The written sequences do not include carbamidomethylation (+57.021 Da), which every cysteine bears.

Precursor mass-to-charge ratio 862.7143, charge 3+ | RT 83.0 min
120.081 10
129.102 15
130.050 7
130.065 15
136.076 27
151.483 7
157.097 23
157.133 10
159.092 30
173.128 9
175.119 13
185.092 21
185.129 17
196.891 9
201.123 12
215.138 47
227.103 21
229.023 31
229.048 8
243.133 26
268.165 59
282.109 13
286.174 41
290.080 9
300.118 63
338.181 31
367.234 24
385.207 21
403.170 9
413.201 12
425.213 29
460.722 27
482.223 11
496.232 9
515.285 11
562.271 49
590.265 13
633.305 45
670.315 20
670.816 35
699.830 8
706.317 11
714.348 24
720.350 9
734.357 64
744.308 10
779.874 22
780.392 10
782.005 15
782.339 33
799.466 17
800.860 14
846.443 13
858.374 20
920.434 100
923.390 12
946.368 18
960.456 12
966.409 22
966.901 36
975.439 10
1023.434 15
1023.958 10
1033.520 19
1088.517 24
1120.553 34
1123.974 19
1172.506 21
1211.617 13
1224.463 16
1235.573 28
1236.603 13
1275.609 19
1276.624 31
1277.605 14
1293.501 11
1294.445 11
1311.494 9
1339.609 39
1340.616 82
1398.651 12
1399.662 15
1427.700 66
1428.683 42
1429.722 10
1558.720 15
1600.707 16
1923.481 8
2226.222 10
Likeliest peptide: LEPSDLSEDSDYDSIWTAHSYR
Probability: 99%
Molecular formula: C112H160N28O43
Monoisotopic mass: 2585.1194 Da
Precursor mass error: +0.6 ppm
Intensity explained: 43%
Bond coverage: 16 of 21
From protein: Rho guanine nucleotide exchange factor 7 (ARHGEF7, Q14155)
Species: Homo sapiens
Stretches of unproven order: L1-E2, S4-L6, S7-E8, S10-D11
What each peak is: 920.434 -> y(7); 734.357 -> y(6); 300.118 -> internal PSD; 562.271 -> y(4); 215.138 -> a(2); 633.305 -> y(5); 1120.553 -> y(9); 782.339 -> y(20)+++ M+1; 338.181 -> y(2); 159.092 -> imm. W; 425.213 -> y(3); 1235.573 -> y(10); 460.722 -> y(7)++; 136.076 -> imm. Y; 243.133 -> b(2); 966.409 -> y(16)++; 1172.506 -> y(20)++; 858.374 -> y(14)++; 1123.974 -> y(19)++; 1033.520 -> y(8); 1600.707 -> y(13); 782.005 -> y(20)+++; 1399.662 -> y(11) M+1; 800.860 -> y(13)++; 175.119 -> y(1); 282.109 -> internal PSD-H2O; 413.201 -> internal PSDL; 1398.651 -> y(11); 496.232 -> internal WTAH; 699.830 -> y(11)++

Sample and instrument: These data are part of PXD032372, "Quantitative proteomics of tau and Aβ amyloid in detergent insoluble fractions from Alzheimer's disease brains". The biological material was derived from Homo sapiens. Sample conditions: material: frontal cortex; clinical group: Alzheimer's disease. The peptides result from digestion with trypsin. Note that the data were acquired on Orbitrap Eclipse with HCD fragmentation.